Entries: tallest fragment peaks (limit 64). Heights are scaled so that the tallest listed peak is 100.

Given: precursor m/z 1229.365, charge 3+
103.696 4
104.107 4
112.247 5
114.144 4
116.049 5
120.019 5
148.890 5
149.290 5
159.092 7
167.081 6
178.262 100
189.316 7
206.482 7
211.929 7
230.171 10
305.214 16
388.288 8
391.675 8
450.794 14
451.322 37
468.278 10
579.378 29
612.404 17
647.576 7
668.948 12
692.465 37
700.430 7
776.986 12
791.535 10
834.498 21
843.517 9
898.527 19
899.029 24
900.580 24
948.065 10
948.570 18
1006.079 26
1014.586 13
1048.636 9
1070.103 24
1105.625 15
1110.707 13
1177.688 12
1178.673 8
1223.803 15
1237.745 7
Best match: (tmtpro)-YK(tmtpro)PIILTDDQVDQALWEEQVLQK(tmtpro) picked at isotope +1 - medium, 70% / (tmtpro)-YK(tmtpro)PIILTDDQVDQ(deam)ALWEEQVLQK(tmtpro) - very low, 15% / (tmtpro)-YK(tmtpro)PIILTDDQ(deam)VDQALWEEQVLQK(tmtpro) - very low, 5%
Protein match: Mitochondrial import inner membrane translocase subunit Tim29 (Timm29, Q8BGX2)
Position in protein: 223-245
Measured neutral mass: 3685.073 Da (M+1 peak)
Explained peaks (top candidate):
| m/z | ion |
|---|---|
| 159.092 | Imm-W |
| 305.214 | cleaved tag |
| 450.794 | b2^2+ |
| 451.322 | y1 |
| 468.278 | b1 |
| 579.378 | y2 |
| 612.404 | b5^2+ |
| 668.948 | b6^2+ |
| 692.465 | y3 |
| 776.986 | b8^2+ |
| 791.535 | y4 |
| 834.498 | b9^2+ |
| 898.527 | b10^2+ |
| 899.029 | b10^2+ isotope |
| 900.580 | b2 |
| 948.065 | b11^2+ |
| 948.570 | b11^2+ isotope |
| 1048.636 | y6 |
| 1110.707 | b4 |
| 1177.688 | y7 |
| 1223.803 | b5 |

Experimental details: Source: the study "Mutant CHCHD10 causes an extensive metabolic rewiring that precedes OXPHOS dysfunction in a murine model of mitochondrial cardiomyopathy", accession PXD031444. The material is from Mus musculus. Experimental condition: material: heart. Protease used: trypsin. These are HCD spectra acquired on Orbitrap Fusion Lumos.